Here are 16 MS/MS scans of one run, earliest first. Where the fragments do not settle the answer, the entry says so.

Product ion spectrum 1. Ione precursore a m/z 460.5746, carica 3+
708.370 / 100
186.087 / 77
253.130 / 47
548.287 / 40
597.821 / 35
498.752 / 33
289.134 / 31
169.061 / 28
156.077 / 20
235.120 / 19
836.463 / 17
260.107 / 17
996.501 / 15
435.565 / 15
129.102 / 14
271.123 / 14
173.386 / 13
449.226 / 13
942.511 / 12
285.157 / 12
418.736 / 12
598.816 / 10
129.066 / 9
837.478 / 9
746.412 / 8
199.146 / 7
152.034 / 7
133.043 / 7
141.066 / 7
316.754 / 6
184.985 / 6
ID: GQVVC[Carbamidomethyl]KPGSITPH [confident]
Mass error: -0.5 ppm; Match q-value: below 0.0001; Protein match: Elongation factor Tu (tuf, A0A0D8FWX0)
Fragment matches:
708.370 / 100 "y7"
186.087 / 77 "b2"
253.130 / 47 "y2"
548.287 / 40 "y10^2"
597.821 / 35 "y11^2"
498.752 / 33 "y9^2"
289.134 / 31 "C[Carbamidomethyl]K internal"
169.061 / 28 "b2-17"
156.077 / 20 "y1"
235.120 / 19 "y2-18"
836.463 / 17 "y8"
260.107 / 17 "VC[Carbamidomethyl] internal"
996.501 / 15 "y9"
435.565 / 15 "none"
129.102 / 14 "none"
271.123 / 14 "none"
173.386 / 13 "none"
449.226 / 13 "none"
942.511 / 12 "none"
285.157 / 12 "b3"
418.736 / 12 "y8^2"
598.816 / 10 "none"
129.066 / 9 "none"
837.478 / 9 "none"
746.412 / 8 "none"
199.146 / 7 "VV internal"
152.034 / 7 "none"
133.043 / 7 "C(cam) immonium"
141.066 / 7 "none"
316.754 / 6 "none"
184.985 / 6 "none"

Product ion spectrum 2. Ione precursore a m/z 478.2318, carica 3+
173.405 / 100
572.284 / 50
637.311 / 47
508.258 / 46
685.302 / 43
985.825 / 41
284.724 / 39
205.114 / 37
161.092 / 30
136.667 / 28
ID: IGSSHPDHLAAGEAA [tentative]
Fragment matches:
173.405 / 100 "none"
572.284 / 50 "b12^2"
637.311 / 47 "none"
508.258 / 46 "b10^2"
685.302 / 43 "none"
985.825 / 41 "none"
284.724 / 39 "none"
205.114 / 37 "none"
161.092 / 30 "y2"
136.667 / 28 "none"

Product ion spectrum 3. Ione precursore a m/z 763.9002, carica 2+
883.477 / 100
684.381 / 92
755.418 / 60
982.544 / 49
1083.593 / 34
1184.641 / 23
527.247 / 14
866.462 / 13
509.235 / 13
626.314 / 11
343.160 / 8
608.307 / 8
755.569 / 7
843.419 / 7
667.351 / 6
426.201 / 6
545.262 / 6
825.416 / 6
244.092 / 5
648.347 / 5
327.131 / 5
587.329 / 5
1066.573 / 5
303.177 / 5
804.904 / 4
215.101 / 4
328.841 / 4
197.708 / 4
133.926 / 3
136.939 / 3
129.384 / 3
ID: VDQTTVQAPGQVQR [confident]
Mass error: +0.6 ppm; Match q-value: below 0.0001; Protein match: Flagellar M-ring protein (fliF, A0A0D8FWE5)
Fragment matches:
883.477 / 100 "y8"
684.381 / 92 "y6"
755.418 / 60 "y7"
982.544 / 49 "y9"
1083.593 / 34 "y10"
1184.641 / 23 "y11"
527.247 / 14 "b5-18"
866.462 / 13 "y8-17"
509.235 / 13 "none"
626.314 / 11 "b6-18"
343.160 / 8 "b3"
608.307 / 8 "none"
755.569 / 7 "none"
843.419 / 7 "b8"
667.351 / 6 "y6-17"
426.201 / 6 "b4-18"
545.262 / 6 "b5"
825.416 / 6 "b8-18"
244.092 / 5 "DQ internal"
648.347 / 5 "y12-17^2"
327.131 / 5 "none"
587.329 / 5 "y5"
1066.573 / 5 "y10-17"
303.177 / 5 "y2"
804.904 / 4 "none"
215.101 / 4 "b2"
328.841 / 4 "none"
197.708 / 4 "none"
133.926 / 3 "none"
136.939 / 3 "none"
129.384 / 3 "none"

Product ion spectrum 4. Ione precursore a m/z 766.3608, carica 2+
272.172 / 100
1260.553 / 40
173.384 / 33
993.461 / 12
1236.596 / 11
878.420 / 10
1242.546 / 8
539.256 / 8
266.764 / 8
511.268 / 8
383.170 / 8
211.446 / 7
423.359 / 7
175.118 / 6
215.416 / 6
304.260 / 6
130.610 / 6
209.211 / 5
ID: GTHSGVN[Deamidated]GIYSADPR [leaning]
Fragment matches:
272.172 / 100 "y2"
1260.553 / 40 "b13"
173.384 / 33 "none"
993.461 / 12 "y9"
1236.596 / 11 "y12"
878.420 / 10 "y8"
1242.546 / 8 "b13-18"
539.256 / 8 "b6"
266.764 / 8 "none"
511.268 / 8 "none"
383.170 / 8 "b4"
211.446 / 7 "none"
423.359 / 7 "none"
175.118 / 6 "y1"
215.416 / 6 "none"
304.260 / 6 "none"
130.610 / 6 "none"
209.211 / 5 "none"

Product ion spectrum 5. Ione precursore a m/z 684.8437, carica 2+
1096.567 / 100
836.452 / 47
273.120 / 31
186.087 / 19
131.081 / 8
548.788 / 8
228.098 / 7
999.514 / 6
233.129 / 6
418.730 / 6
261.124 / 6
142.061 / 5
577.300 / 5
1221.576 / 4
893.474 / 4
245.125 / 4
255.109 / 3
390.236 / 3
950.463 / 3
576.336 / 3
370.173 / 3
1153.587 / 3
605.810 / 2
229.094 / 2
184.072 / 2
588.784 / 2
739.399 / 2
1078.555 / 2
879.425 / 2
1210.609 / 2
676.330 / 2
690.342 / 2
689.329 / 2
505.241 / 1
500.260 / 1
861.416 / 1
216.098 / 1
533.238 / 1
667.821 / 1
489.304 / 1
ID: [Carbamidomethyl]-TNPYPYSVTAAK [leaning]
Fragment matches:
1096.567 / 100 "y10"
836.452 / 47 "y8"
273.120 / 31 "b2"
186.087 / 19 "none"
131.081 / 8 "a1"
548.788 / 8 "y10^2"
228.098 / 7 "none"
999.514 / 6 "y9"
233.129 / 6 "PY-28 internal"
418.730 / 6 "y8^2"
261.124 / 6 "PY internal"
142.061 / 5 "none"
577.300 / 5 "none"
1221.576 / 4 "none"
893.474 / 4 "none"
245.125 / 4 "a2"
255.109 / 3 "b2-18"
390.236 / 3 "y4"
950.463 / 3 "none"
576.336 / 3 "y6"
370.173 / 3 "b3"
1153.587 / 3 "none"
605.810 / 2 "y11^2"
229.094 / 2 "none"
184.072 / 2 "none"
588.784 / 2 "none"
739.399 / 2 "y7"
1078.555 / 2 "y10-18"
879.425 / 2 "none"
1210.609 / 2 "y11"
676.330 / 2 "parent-17^2"
690.342 / 2 "none"
689.329 / 2 "none"
505.241 / 1 "a4"
500.260 / 1 "y9^2"
861.416 / 1 "none"
216.098 / 1 "none"
533.238 / 1 "b4"
667.821 / 1 "none"
489.304 / 1 "y5"

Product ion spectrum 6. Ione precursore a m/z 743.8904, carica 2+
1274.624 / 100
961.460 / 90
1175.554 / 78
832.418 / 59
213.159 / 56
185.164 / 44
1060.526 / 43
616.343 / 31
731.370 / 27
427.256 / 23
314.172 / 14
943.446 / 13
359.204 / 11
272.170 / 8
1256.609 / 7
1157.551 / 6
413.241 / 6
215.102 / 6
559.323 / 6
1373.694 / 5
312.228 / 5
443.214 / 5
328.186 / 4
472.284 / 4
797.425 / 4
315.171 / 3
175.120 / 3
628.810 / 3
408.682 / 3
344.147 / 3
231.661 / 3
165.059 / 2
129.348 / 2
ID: IVVDVETDGSLSPR [confident]
Mass error: -0.8 ppm; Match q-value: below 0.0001; Protein match: DNA-directed RNA polymerase subunit alpha (rpoA, A0A0D8FWV2)
Fragment matches:
1274.624 / 100 "y12"
961.460 / 90 "y9"
1175.554 / 78 "y11"
832.418 / 59 "y8"
213.159 / 56 "b2"
185.164 / 44 "a2"
1060.526 / 43 "y10"
616.343 / 31 "y6"
731.370 / 27 "y7"
427.256 / 23 "b4"
314.172 / 14 "VVD internal"
943.446 / 13 "y9-18"
359.204 / 11 "y3"
272.170 / 8 "y2"
1256.609 / 7 "y12-18"
1157.551 / 6 "y11-18"
413.241 / 6 "VVDV internal"
215.102 / 6 "VD internal"
559.323 / 6 "y5"
1373.694 / 5 "y13"
312.228 / 5 "b3"
443.214 / 5 "VDVE internal"
328.186 / 4 "none"
472.284 / 4 "y4"
797.425 / 4 "none"
315.171 / 3 "none"
175.120 / 3 "y1"
628.810 / 3 "y12-18^2"
408.682 / 3 "none"
344.147 / 3 "DVE internal"
231.661 / 3 "none"
165.059 / 2 "none"
129.348 / 2 "none"

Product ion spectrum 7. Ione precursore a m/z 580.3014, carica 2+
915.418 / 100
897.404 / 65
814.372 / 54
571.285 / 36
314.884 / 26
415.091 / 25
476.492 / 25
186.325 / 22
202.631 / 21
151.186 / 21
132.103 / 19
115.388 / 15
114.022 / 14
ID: VARDEGADTIL [fairly confident]
Mass error: +0.2 ppm; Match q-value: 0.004; Protein match: Enoyl-[acyl-carrier-protein] reductase [NADH] (inhA, A0A0D8FYU6)
Fragment matches:
915.418 / 100 "b9"
897.404 / 65 "b9-18"
814.372 / 54 "b8"
571.285 / 36 "b5"
314.884 / 26 "none"
415.091 / 25 "none"
476.492 / 25 "none"
186.325 / 22 "none"
202.631 / 21 "none"
151.186 / 21 "none"
132.103 / 19 "y1"
115.388 / 15 "none"
114.022 / 14 "none"

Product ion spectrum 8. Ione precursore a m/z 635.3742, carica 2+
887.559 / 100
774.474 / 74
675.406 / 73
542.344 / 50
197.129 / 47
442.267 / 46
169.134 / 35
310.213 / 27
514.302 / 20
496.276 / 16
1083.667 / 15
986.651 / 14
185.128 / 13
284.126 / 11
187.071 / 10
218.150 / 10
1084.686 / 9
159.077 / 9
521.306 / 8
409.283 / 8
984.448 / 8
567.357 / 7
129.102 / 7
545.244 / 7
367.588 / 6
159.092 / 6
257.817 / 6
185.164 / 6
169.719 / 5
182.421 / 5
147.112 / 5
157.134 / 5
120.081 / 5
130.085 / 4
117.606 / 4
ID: GQ[Deamidated]PVLVGTISVAK [confident]
Mass error: -0.1 ppm; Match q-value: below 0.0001; Protein match: Protein translocase subunit SecA (secA, A0A0D8FVV7)
Fragment matches:
887.559 / 100 "y9"
774.474 / 74 "y8"
675.406 / 73 "y7"
542.344 / 50 "y11^2"
197.129 / 47 "PV internal"
442.267 / 46 "none"
169.134 / 35 "PV-28 internal"
310.213 / 27 "PVL internal"
514.302 / 20 "none"
496.276 / 16 "b5"
1083.667 / 15 "y11"
986.651 / 14 "none"
185.128 / 13 "none"
284.126 / 11 "b3"
187.071 / 10 "b2"
218.150 / 10 "y2"
1084.686 / 9 "none"
159.077 / 9 "a2"
521.306 / 8 "none"
409.283 / 8 "PVLV internal"
984.448 / 8 "none"
567.357 / 7 "none"
129.102 / 7 "y1-18"
545.244 / 7 "none"
367.588 / 6 "none"
159.092 / 6 "none"
257.817 / 6 "none"
185.164 / 6 "none"
169.719 / 5 "none"
182.421 / 5 "none"
147.112 / 5 "y1"
157.134 / 5 "none"
120.081 / 5 "none"
130.085 / 4 "y1-17"
117.606 / 4 "none"

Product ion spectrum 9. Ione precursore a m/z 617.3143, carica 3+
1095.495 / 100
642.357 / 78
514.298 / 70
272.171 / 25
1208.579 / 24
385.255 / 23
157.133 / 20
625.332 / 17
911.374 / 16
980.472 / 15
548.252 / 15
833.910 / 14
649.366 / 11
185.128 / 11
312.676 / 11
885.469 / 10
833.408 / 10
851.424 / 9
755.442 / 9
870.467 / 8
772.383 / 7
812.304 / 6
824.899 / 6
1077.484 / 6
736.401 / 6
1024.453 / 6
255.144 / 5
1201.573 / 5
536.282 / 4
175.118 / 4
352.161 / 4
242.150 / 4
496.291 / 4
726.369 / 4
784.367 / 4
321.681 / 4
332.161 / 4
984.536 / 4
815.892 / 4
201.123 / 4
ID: ALVDHLSDEDLQQ[Deamidated]LPR [confident]
Mass error: -0.4 ppm; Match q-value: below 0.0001; Protein match: Pyruvate dehydrogenase E1 component (aceE, A0A0D8FY29)
Fragment matches:
1095.495 / 100 "b10"
642.357 / 78 "y5"
514.298 / 70 "y4"
272.171 / 25 "y2"
1208.579 / 24 "b11"
385.255 / 23 "y3"
157.133 / 20 "a2"
625.332 / 17 "y5-17"
911.374 / 16 "none"
980.472 / 15 "b9"
548.252 / 15 "b10^2"
833.910 / 14 "y14^2 M+1"
649.366 / 11 "b6"
185.128 / 11 "b2"
312.676 / 11 "none"
885.469 / 10 "none"
833.408 / 10 "y14^2"
851.424 / 9 "b8"
755.442 / 9 "y6"
870.467 / 8 "y7"
772.383 / 7 "none"
812.304 / 6 "none"
824.899 / 6 "y14-17^2"
1077.484 / 6 "b10-18"
736.401 / 6 "b7"
1024.453 / 6 "none"
255.144 / 5 "y2-17"
1201.573 / 5 "y10"
536.282 / 4 "b5"
175.118 / 4 "y1"
352.161 / 4 "VDH internal"
242.150 / 4 "LQ internal"
496.291 / 4 "y4-18"
726.369 / 4 "none"
784.367 / 4 "none"
321.681 / 4 "y5^2"
332.161 / 4 "none"
984.536 / 4 "none"
815.892 / 4 "none"
201.123 / 4 "LS internal"

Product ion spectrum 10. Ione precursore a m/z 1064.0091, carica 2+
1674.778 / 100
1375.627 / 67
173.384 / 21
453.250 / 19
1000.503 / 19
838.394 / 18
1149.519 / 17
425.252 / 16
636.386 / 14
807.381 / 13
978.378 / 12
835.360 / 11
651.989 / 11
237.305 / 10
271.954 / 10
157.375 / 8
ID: AGPNLPTTPEGGEVSGSGSAWR [tentative]
Fragment matches:
1674.778 / 100 "y17"
1375.627 / 67 "y14"
173.384 / 21 "none"
453.250 / 19 "b5"
1000.503 / 19 "none"
838.394 / 18 "none"
1149.519 / 17 "y12"
425.252 / 16 "a5"
636.386 / 14 "none"
807.381 / 13 "y8"
978.378 / 12 "none"
835.360 / 11 "none"
651.989 / 11 "none"
237.305 / 10 "none"
271.954 / 10 "none"
157.375 / 8 "none"

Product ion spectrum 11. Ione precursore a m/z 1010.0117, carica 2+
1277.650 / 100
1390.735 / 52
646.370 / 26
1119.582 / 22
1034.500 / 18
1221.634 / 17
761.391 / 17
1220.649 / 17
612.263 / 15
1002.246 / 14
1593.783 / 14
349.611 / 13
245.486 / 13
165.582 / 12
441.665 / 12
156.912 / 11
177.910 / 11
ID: SGAN[Deamidated]ANLIGTSASLN[Deamidated]GVFAPR [leaning]; else SGANAN[Deamidated]LIGTSASLN[Deamidated]GVFAPR [doubtful]
Localization is not certain.
Fragment matches (top candidate):
1277.650 / 100 "y13"
1390.735 / 52 "y14"
646.370 / 26 "y6"
1119.582 / 22 "y11"
1034.500 / 18 "none"
1221.634 / 17 "none"
761.391 / 17 "y7"
1220.649 / 17 "none"
612.263 / 15 "b7-17"
1002.246 / 14 "none"
1593.783 / 14 "none"
349.611 / 13 "none"
245.486 / 13 "none"
165.582 / 12 "none"
441.665 / 12 "none"
156.912 / 11 "none"
177.910 / 11 "none"

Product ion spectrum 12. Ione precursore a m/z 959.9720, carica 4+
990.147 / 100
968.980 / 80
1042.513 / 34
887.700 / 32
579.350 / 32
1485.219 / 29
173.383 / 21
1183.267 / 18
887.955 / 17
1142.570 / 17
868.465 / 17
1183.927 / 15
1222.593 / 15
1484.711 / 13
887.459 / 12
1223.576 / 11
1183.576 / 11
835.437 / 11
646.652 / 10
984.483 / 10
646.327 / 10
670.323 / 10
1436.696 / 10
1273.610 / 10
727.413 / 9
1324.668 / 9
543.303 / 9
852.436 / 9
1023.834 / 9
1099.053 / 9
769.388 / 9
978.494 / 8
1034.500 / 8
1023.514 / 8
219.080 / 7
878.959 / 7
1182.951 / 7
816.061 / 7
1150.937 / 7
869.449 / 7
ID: SMAPPSVVVPPQTTC[Carbamidomethyl]SLFPNYFHNSVHNPGDIGIR at M+1 [fairly confident]
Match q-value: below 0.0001; Protein match: Uncharacterized protein (FEAC_14830, A0A0D8FU88)
Fragment matches:
990.147 / 100 "y26^3"
968.980 / 80 "y17^2"
1042.513 / 34 "y18^2"
887.700 / 32 "none"
579.350 / 32 "PPSVVV internal"
1485.219 / 29 "y26^2 M+1"
173.383 / 21 "none"
1183.267 / 18 "none"
887.955 / 17 "none"
1142.570 / 17 "y20^2"
868.465 / 17 "b9"
1183.927 / 15 "none"
1222.593 / 15 "y21^2"
1484.711 / 13 "y26^2"
887.459 / 12 "none"
1223.576 / 11 "none"
1183.576 / 11 "b33^3"
835.437 / 11 "none"
646.652 / 10 "none"
984.483 / 10 "none"
646.327 / 10 "y17^3"
670.323 / 10 "b7"
1436.696 / 10 "none"
1273.610 / 10 "none"
727.413 / 9 "y7"
1324.668 / 9 "none"
543.303 / 9 "none"
852.436 / 9 "none"
1023.834 / 9 "none"
1099.053 / 9 "y19^2"
769.388 / 9 "b8"
978.494 / 8 "none"
1034.500 / 8 "none"
1023.514 / 8 "none"
219.080 / 7 "b2"
878.959 / 7 "none"
1182.951 / 7 "none"
816.061 / 7 "none"
1150.937 / 7 "none"
869.449 / 7 "none"

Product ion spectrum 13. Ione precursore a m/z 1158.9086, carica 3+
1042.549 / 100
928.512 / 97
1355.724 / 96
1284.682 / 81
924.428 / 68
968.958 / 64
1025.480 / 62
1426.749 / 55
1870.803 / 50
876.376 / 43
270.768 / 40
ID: ASIWHGEEENDQLNQLAIAAELNPEEISVVR [tentative]
Fragment matches:
1042.549 / 100 "y9"
928.512 / 97 "y8"
1355.724 / 96 "y12"
1284.682 / 81 "y11"
924.428 / 68 "b16-17^2"
968.958 / 64 "none"
1025.480 / 62 "none"
1426.749 / 55 "y13"
1870.803 / 50 "none"
876.376 / 43 "b15^2"
270.768 / 40 "none"

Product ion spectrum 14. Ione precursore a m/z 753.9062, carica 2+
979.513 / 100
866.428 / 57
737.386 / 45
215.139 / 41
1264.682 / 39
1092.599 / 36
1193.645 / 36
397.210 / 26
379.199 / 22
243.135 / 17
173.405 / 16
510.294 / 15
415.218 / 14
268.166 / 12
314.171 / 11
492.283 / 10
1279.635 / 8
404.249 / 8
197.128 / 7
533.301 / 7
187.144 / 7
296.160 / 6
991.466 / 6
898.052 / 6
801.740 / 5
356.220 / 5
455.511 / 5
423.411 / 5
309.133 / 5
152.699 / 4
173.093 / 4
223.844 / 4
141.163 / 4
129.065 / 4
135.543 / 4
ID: Q[Deamidated]IATILEGFEASVK [confident]
Mass error: +0.1 ppm; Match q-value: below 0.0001; Protein match: (S)-3-amino-2-methylpropionate transaminase (davT1, A0A0D8FYL7)
Fragment matches:
979.513 / 100 "y9"
866.428 / 57 "y8"
737.386 / 45 "y7"
215.139 / 41 "a2"
1264.682 / 39 "y12"
1092.599 / 36 "y10"
1193.645 / 36 "y11"
397.210 / 26 "b4-18"
379.199 / 22 "none"
243.135 / 17 "b2"
173.405 / 16 "none"
510.294 / 15 "b5-18"
415.218 / 14 "b4"
268.166 / 12 "none"
314.171 / 11 "b3"
492.283 / 10 "none"
1279.635 / 8 "none"
404.249 / 8 "y4"
197.128 / 7 "none"
533.301 / 7 "none"
187.144 / 7 "none"
296.160 / 6 "b3-18"
991.466 / 6 "none"
898.052 / 6 "none"
801.740 / 5 "none"
356.220 / 5 "ILE internal"
455.511 / 5 "none"
423.411 / 5 "none"
309.133 / 5 "none"
152.699 / 4 "none"
173.093 / 4 "AT internal"
223.844 / 4 "none"
141.163 / 4 "none"
129.065 / 4 "none"
135.543 / 4 "none"

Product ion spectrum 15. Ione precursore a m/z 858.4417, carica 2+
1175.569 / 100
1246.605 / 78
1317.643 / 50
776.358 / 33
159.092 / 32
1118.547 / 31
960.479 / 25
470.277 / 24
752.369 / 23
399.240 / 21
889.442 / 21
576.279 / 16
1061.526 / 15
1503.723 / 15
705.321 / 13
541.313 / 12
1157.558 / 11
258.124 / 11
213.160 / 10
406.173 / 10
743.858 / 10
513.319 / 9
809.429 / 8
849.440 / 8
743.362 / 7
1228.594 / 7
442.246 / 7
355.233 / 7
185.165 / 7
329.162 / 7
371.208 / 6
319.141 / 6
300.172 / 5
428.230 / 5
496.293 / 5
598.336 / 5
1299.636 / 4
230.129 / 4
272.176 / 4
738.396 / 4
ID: VLWAAGGTAIAEGISHY [confident]
Mass error: +0.6 ppm; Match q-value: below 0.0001; Protein match: Undecaprenyl-diphosphatase BcrC (bcrC, A0A0D8FUM3)
Fragment matches:
1175.569 / 100 "y12"
1246.605 / 78 "y13"
1317.643 / 50 "y14"
776.358 / 33 "y7"
159.092 / 32 "W immonium"
1118.547 / 31 "y11"
960.479 / 25 "y9"
470.277 / 24 "b4"
752.369 / 23 "y15^2"
399.240 / 21 "b3"
889.442 / 21 "y8"
576.279 / 16 "y5"
1061.526 / 15 "y10"
1503.723 / 15 "y15"
705.321 / 13 "y6"
541.313 / 12 "b5"
1157.558 / 11 "y12-18"
258.124 / 11 "WA internal"
213.160 / 10 "b2"
406.173 / 10 "y3"
743.858 / 10 "y15-18^2 M+1"
513.319 / 9 "a5"
809.429 / 8 "b9-18"
849.440 / 8 "parent-18^2"
743.362 / 7 "y15-18^2"
1228.594 / 7 "y13-18"
442.246 / 7 "LWAA internal"
355.233 / 7 "none"
185.165 / 7 "a2"
329.162 / 7 "WAA internal"
371.208 / 6 "LWA internal"
319.141 / 6 "y2"
300.172 / 5 "LW internal"
428.230 / 5 "none"
496.293 / 5 "none"
598.336 / 5 "b6"
1299.636 / 4 "y14-18"
230.129 / 4 "WA-28 internal"
272.176 / 4 "LW-28 internal"
738.396 / 4 "b8-18"

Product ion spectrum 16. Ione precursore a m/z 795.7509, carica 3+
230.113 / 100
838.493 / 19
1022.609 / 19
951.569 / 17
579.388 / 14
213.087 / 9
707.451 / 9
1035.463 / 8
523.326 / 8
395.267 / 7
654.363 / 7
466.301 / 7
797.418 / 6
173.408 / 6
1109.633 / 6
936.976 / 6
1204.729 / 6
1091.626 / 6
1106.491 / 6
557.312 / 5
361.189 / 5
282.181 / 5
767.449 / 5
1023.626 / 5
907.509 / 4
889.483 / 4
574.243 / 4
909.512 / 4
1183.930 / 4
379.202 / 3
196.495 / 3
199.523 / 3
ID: LAPIALQMLASIDEETVNFVPN [fairly confident]
Mass error: +0.5 ppm; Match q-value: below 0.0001; Protein match: DNA topoisomerase (ATP-hydrolyzing) (gyrA, A0A0D8FTI6)
Fragment matches:
230.113 / 100 "y2"
838.493 / 19 "b8"
1022.609 / 19 "b10"
951.569 / 17 "b9"
579.388 / 14 "b6"
213.087 / 9 "y2-17"
707.451 / 9 "b7"
1035.463 / 8 "none"
523.326 / 8 "PIALQ internal"
395.267 / 7 "b4"
654.363 / 7 "PIALQM internal"
466.301 / 7 "b5"
797.418 / 6 "none"
173.408 / 6 "none"
1109.633 / 6 "b11"
936.976 / 6 "none"
1204.729 / 6 "b12-18"
1091.626 / 6 "b11-18"
1106.491 / 6 "none"
557.312 / 5 "none"
361.189 / 5 "VNF internal"
282.181 / 5 "b3"
767.449 / 5 "none"
1023.626 / 5 "none"
907.509 / 4 "none"
889.483 / 4 "none"
574.243 / 4 "none"
909.512 / 4 "none"
1183.930 / 4 "none"
379.202 / 3 "none"
196.495 / 3 "none"
199.523 / 3 "none"

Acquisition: The sample derives from Ferrimicrobium acidiphilum DSM 19497. Proteins were digested with trypsin. Precursors were fragmented using HCD; instrument: Orbitrap Fusion.